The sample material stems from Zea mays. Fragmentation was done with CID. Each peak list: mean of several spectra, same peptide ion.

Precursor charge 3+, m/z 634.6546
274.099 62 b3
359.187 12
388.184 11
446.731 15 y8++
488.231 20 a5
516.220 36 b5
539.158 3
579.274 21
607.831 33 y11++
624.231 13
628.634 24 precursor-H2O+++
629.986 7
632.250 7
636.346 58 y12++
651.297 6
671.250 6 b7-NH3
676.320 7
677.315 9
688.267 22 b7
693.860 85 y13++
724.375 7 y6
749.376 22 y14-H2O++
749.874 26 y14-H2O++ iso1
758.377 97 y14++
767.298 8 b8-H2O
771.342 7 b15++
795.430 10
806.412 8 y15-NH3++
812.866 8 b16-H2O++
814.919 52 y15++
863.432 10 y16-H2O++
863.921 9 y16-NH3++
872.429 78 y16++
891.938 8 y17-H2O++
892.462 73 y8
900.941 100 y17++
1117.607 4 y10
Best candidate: TGDLEN(+0.98)GPPKPASEFTIK - 0.99
Elemental formula: C84H132N20O30
Monoisotopic mass: 1900.9418 Da
Share of listed intensity explained: 89%
Backbone bonds with an ion: 11 of 17